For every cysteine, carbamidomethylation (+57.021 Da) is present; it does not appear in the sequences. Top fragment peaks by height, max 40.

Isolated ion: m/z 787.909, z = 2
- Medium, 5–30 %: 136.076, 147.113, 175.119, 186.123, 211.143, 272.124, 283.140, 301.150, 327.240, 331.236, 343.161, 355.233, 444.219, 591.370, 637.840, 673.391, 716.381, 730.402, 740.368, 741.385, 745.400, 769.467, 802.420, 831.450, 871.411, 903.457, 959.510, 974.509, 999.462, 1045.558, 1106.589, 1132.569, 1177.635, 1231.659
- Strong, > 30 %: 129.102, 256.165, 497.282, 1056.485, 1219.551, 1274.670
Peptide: DGKPAFQTGGGLDALK, probability 99%
Matched intensity: 46% | Bonds covered: 9 of 15 | Precursor neutral mass: 1573.803 Da | Residues the ladder does not order: D1-K3, G10-D13, A14-L15
Peak identities: 129.102 -> y1-H2O; 1274.670 -> y13; 283.140 -> b3-H2O; 637.840 -> y13^2; 730.402 -> y8; 343.161 -> int GGLD; 831.450 -> y9; 1106.589 -> y11; 147.113 -> y1; 301.150 -> b3; 959.510 -> y10; 999.462 -> b11-NH3; 1177.635 -> y12; 673.391 -> y7; 331.236 -> y3

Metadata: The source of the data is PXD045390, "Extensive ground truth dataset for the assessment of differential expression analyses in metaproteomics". The protease used was trypsin. Acquired on Orbitrap Exploris 480 with HCD.